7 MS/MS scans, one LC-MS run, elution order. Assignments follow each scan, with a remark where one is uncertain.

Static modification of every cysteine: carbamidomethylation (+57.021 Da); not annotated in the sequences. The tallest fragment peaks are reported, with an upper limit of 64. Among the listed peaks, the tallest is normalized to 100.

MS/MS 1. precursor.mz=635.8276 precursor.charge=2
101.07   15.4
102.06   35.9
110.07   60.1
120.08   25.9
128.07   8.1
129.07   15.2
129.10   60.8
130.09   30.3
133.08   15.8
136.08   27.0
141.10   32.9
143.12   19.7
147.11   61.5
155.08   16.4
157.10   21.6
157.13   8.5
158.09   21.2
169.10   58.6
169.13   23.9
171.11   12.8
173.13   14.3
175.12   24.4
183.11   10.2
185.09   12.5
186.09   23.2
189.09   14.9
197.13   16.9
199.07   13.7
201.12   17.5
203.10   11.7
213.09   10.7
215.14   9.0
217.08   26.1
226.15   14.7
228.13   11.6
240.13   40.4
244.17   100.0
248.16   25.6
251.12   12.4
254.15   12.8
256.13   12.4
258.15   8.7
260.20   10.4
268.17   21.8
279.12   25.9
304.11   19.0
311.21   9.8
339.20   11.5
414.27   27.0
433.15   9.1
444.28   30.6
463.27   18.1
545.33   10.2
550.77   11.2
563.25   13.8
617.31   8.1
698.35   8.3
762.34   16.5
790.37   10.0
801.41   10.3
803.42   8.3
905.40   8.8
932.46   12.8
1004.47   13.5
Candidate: VAPAAVAQGPM(ox)DK [0.80]; else VAPAAVAQGP(ox)MDK [0.20]
Too few site-determining ions to place the modification firmly.
Peak assignments, assuming the first: 101.07 [immonium Q]; 129.10 [y1-H2O]; 130.09 [y1-NH3]; 143.12 [a2]; 147.11 [y1]; 171.11 [b2]; 268.17 [b3]; 311.21 [a4]; 339.20 [b4]; 550.77 [y11^2]; 563.25 [y5]; 698.35 [y7-CH4SO]; 762.34 [y7]; 932.46 [y9]

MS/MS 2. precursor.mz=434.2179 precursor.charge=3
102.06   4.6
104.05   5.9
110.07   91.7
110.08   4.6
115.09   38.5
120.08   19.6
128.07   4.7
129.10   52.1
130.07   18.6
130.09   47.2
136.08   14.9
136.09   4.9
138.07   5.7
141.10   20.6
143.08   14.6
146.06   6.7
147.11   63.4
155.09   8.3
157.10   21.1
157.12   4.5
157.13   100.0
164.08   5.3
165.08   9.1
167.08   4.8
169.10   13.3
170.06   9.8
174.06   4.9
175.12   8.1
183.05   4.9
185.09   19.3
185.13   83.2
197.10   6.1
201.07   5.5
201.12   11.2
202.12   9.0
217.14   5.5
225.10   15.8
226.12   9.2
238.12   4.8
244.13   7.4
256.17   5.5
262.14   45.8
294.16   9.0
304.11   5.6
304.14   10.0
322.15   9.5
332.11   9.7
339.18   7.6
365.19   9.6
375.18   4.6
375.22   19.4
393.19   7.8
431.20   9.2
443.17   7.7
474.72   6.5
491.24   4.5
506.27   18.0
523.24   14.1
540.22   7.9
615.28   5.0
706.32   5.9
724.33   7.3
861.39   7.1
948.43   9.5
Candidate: LAAPSHW(diox)MLDK [0.85]
Peak assignments: 104.05 [immonium M]; 110.07 [immonium H]; 115.09 [internal AA-CO]; 129.10 [y1-H2O]; 130.09 [y1-NH3]; 141.10 [internal AP-CO]; 143.08 [internal AA]; 147.11 [y1]; 157.10 [internal PS-CO]; 157.13 [a2]; 167.08 [internal PS-H2O]; 169.10 [internal AP]; 185.09 [internal PS]; 185.13 [b2]; 197.10 [internal SH-CO]; 225.10 [internal SH]; 244.13 [y2-H2O]; 256.17 [b3]; 262.14 [y2]; 304.14 [internal PSH-H2O]; 322.15 [internal PSH]; 375.22 [y3]; 393.19 [internal APSH]; 431.20 [y6^2]; 443.17 [internal SHW(diox)]; 474.72 [y7^2]; 506.27 [y4]; 523.24 [y8^2]; 540.22 [internal PSHW(diox)]; 706.32 [y5-H2O]; 724.33 [y5]; 861.39 [y6]; 948.43 [y7]

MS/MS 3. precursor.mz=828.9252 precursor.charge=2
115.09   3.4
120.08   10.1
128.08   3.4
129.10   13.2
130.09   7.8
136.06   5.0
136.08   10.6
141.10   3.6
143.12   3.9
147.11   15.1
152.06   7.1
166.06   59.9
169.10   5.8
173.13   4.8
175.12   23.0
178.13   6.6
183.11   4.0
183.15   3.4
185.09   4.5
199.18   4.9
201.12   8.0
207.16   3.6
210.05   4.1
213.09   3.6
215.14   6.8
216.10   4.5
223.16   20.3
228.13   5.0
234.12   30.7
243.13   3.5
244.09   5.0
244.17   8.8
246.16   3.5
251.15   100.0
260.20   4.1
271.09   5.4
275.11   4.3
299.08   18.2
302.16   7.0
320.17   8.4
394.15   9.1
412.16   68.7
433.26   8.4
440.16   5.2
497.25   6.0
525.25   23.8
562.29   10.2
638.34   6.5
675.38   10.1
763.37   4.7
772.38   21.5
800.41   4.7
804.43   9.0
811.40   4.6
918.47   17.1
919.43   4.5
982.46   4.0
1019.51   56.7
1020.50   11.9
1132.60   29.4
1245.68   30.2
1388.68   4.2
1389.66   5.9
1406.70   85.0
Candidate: none found

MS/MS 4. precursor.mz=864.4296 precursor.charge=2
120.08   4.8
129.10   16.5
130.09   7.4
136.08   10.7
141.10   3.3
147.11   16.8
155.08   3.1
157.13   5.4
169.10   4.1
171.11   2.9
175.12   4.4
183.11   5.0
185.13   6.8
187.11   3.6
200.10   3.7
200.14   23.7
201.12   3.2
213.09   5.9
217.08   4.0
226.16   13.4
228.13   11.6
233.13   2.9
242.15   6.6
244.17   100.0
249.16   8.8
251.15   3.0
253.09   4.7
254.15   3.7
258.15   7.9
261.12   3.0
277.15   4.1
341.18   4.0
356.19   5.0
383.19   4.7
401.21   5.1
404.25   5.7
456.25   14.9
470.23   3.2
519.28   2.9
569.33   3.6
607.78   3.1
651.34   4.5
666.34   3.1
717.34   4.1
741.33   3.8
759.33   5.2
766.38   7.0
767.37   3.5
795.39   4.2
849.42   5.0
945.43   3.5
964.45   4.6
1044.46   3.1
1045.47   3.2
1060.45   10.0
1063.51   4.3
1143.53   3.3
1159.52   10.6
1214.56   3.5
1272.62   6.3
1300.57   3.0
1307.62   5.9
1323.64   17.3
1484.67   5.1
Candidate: unknown

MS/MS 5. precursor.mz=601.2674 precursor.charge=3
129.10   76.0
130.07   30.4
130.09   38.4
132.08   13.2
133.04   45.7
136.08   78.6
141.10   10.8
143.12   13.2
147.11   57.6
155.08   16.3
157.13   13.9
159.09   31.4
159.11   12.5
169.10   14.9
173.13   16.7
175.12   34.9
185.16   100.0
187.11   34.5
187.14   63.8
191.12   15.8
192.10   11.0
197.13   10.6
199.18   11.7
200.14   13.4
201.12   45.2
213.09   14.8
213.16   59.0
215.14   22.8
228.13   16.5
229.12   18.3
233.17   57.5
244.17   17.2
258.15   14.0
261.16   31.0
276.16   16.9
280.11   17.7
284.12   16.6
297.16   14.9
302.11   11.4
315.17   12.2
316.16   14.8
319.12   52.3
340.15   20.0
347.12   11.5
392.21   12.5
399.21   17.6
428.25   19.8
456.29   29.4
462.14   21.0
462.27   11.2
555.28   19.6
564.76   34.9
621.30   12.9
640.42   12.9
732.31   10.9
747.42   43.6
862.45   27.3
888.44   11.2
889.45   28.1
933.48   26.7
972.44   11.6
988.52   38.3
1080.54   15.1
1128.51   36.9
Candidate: CWDVCFADYRPPSK isolated at M+1 [0.99]
Peak assignments: 129.10 [y1-H2O]; 130.09 [y1-NH3]; 133.04 [a1]; 136.08 [immonium Y]; 147.11 [y1]; 159.09 [immonium W]; 319.12 [a2]; 347.12 [b2]; 428.25 [y4]; 462.14 [b3]; 747.42 [y6]; 862.45 [y7]; 933.48 [y8]; 1080.54 [y9]

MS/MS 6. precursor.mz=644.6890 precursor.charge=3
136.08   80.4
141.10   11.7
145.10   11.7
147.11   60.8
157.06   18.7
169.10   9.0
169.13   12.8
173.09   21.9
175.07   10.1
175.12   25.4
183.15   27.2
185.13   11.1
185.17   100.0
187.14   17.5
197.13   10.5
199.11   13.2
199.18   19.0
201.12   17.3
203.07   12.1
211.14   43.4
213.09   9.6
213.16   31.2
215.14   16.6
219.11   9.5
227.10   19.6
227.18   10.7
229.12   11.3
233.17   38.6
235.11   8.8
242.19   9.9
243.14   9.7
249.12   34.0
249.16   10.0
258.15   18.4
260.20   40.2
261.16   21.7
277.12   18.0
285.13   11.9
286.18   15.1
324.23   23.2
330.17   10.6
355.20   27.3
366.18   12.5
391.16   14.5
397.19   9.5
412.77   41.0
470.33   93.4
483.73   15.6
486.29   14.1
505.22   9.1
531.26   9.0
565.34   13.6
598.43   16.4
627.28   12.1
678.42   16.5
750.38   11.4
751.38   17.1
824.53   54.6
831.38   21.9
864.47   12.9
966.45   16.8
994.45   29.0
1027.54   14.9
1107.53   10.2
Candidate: FENVHFGYLPEKPILK isolated at M+1 [0.99]
Peak assignments: 136.08 [immonium Y]; 147.11 [y1]; 187.14 [y3^2]; 242.19 [y2-H2O]; 249.12 [a2]; 260.20 [y2]; 277.12 [b2]; 324.23 [internal PIL]; 355.20 [internal PEK]; 391.16 [b3]; 412.77 [y7^2]; 470.33 [y4]; 505.22 [internal HFGY]; 565.34 [internal PEKPI]; 598.43 [y5]; 627.28 [b5]; 678.42 [internal PEKPIL]; 824.53 [y7]; 831.38 [b7]; 966.45 [a8]; 994.45 [b8]; 1107.53 [b9]

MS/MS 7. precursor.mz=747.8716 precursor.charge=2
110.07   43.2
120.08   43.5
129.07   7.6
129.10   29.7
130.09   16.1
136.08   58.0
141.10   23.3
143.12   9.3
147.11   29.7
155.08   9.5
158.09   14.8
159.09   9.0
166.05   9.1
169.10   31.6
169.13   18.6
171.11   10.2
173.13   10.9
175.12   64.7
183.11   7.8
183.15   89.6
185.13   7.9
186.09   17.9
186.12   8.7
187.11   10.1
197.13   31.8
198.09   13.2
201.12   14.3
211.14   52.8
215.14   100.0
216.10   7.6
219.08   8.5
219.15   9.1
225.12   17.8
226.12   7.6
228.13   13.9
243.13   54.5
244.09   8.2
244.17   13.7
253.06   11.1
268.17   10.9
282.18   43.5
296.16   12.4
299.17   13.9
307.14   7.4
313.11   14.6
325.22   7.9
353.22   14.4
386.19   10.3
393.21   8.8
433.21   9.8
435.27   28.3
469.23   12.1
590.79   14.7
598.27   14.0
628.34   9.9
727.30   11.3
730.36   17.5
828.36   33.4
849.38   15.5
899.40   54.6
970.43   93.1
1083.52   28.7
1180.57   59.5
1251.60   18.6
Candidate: EIAPLAATEEMYR isolated at M+1 [0.99]
Peak assignments: 136.08 [immonium Y]; 141.10 [internal AP-CO]; 158.09 [y1-NH3]; 169.10 [internal AP]; 175.12 [y1]; 183.15 [internal PL-CO]; 185.13 [internal IA]; 211.14 [internal PL]; 215.14 [a2]; 225.12 [b2-H2O]; 243.13 [b2]; 282.18 [internal IAP]; 296.16 [b3-H2O]; 353.22 [internal APLA]; 393.21 [b4-H2O]; 469.23 [y3]; 590.79 [y10^2]; 598.27 [y4]; 727.30 [y5]; 828.36 [y6]; 899.40 [y7]; 970.43 [y8]; 1083.52 [y9]; 1180.57 [y10]; 1251.60 [y11]

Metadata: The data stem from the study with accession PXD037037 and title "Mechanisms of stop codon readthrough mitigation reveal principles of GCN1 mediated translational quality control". Species in the dataset: Caenorhabditis elegans and Homo sapiens. The digest was prepared with trypsin. Instrument: Q Exactive HF (fragmentation by HCD).